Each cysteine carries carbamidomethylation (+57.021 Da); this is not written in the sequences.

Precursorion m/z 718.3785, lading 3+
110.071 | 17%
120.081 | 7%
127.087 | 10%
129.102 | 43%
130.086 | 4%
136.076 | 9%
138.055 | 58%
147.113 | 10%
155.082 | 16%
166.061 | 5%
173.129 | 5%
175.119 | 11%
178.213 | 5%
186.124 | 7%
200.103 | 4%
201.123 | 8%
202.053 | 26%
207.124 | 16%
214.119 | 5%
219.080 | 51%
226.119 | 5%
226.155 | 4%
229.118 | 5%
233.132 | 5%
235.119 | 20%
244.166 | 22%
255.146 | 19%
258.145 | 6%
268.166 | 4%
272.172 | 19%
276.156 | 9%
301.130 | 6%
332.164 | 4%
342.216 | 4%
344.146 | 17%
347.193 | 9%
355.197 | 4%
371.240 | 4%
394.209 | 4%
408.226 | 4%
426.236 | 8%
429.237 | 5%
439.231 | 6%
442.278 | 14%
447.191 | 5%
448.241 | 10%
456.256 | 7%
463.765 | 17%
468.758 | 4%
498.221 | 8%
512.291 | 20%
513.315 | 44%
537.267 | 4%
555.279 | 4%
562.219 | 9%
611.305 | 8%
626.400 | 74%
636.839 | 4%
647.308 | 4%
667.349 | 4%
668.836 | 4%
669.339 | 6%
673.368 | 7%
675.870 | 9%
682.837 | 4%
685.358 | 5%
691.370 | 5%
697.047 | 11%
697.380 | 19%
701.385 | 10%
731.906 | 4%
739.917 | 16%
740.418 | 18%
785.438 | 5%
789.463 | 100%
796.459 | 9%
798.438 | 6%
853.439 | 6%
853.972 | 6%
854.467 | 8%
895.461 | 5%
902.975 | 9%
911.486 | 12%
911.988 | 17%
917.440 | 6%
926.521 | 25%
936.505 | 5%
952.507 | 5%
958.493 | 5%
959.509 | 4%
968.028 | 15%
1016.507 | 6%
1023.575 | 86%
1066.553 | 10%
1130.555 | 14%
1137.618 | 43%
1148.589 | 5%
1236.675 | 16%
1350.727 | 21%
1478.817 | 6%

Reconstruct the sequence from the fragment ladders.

Precursor: m/z 718.3785; charge: 3+; neutral mass: 2152.114 Da.

Beginning at water plus a proton (19.018), read the y ions from the C-terminus:
y1 175.119: +156.101 = R
y2 272.172: +97.053 = P
y3 371.240: +99.068 = V
y4 442.278: +71.038 = A
y5 513.315: +71.037 = A
y6 626.400: +113.085 = L/I
y7 789.463: +163.063 = Y
y8 926.521: +137.058 = H
y9 1023.575: +97.054 = P
y10 1137.618: +114.043 = N
y11 1236.675: +99.057 = V
y12 1350.727: +114.052 = N
y13 1478.817: +128.090 = K
Intact peptide (MH+) less the final y ion: 674.30 = an unread stretch

b series | from N-terminus | start H+ (1.007):
b2 219.080: +218.073 = a gap, perhaps A + M(+15.99), or M + S
b3 332.164: +113.084 = L/I
b4 447.191: +115.027 = D
b5 562.219: +115.028 = D
b? 917.440: +355.221 = an unread stretch
b? 1016.507: +99.067 = V
b? 1130.555: +114.048 = N

b 562.219 plus y 1478.817 differs from the neutral mass plus two protons by 113.09 = L/I

What the steps support is {218.073}LDDLKNVNPHYLAAVPR; they leave the rest open. L stands for leucine or isoleucine, which have the same mass.

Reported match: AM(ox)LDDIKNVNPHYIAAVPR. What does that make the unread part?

- AM(ox): calculated 218.073, observed 218.073
Total: 2152.110 Da calculated, 2152.114 Da from the precursor.

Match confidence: very strong
Matched peaks:
| m/z | ion |
|---|---|
| 175.12 | y1 |
| 272.17 | y2 |
| 371.24 | y3 |
| 186.12 | y3++ |
| 442.28 | y4 |
| 513.32 | y5 |
| 626.40 | y6 |
| 789.46 | y7 |
| 926.52 | y8 |
| 463.77 | y8++ |
| 1023.58 | y9 |
| 512.29 | y9++ |
| 1137.62 | y10 |
| 1236.68 | y11 |
| 1350.73 | y12 |
| 675.87 | y12++ |
| 1478.82 | y13 |
| 739.92 | y13++ |
| 796.46 | y14++ |
| 853.97 | y15++ |
| 911.49 | y16++ |
| 968.03 | y17++ |
| 219.08 | b2 |
| 332.16 | b3 |
| 447.19 | b4 |
| 562.22 | b5 |
| 917.44 | b8 |
| 1016.51 | b9 |
| 1130.56 | b10 |
| 682.84 | b12++ |
| 255.15 | y2-NH3 |
| 667.35 | y12-NH3++ |
| 902.98 | y16-NH3++ |
| 959.51 | y17-NH3++ |
| 155.08 | b2-CH4SO |
| 268.17 | b3-CH4SO |
| 498.22 | b5-CH4SO |
| 611.31 | b6-CH4SO |
| 853.44 | b8-CH4SO |
| 952.51 | b9-CH4SO |
| 1066.55 | b10-CH4SO |
| 697.05 | prec-CH4SO+++ |
| 201.12 | int. LD-CO |
| 207.12 | int. PH-CO |
| 214.12 | int. NV |
| 229.12 | int. LD |
| 235.12 | int. PH |
| 301.13 | int. HY |
| 342.22 | int. KNV |
| 344.15 | int. LDD |
| 456.26 | int. KNVN |
| 110.07 | imm. H |
| 136.08 | imm. Y |
| 697.38 | prec-CH4SO+++ M+1 |
| 740.42 | y13++ M+1 |
| 854.47 | y15++ M+1 |
| 911.99 | y16++ M+1 |